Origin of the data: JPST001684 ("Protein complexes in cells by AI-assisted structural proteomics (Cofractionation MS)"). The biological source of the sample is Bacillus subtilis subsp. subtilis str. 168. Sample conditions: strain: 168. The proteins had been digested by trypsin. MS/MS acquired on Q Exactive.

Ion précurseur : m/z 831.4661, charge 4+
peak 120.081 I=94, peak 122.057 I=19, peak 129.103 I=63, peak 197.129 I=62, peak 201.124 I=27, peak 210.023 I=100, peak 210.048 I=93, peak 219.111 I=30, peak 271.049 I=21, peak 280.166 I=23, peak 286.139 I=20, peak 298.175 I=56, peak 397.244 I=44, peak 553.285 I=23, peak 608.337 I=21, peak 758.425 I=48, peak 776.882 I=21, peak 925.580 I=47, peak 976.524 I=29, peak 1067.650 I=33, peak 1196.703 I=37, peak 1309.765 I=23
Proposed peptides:
  KIGMTQVFAENGDLIPVTVIEAAPNVVLQKK, weak, 60%
Precursor neutral mass: 3321.835 Da
Fragment ions: [(120.08, "imm(F)"), (129.10, "y1-18"), (280.17, "internal PVT-18"), (286.14, "internal GDL"), (298.18, "internal PVT"), (397.24, "internal PVTV"), (553.29, "b10^2"), (758.43, "b7"), (925.58, "y8"), (976.52, "b9"), (1067.65, "y10"), (1196.70, "y11"), (1309.77, "y12")]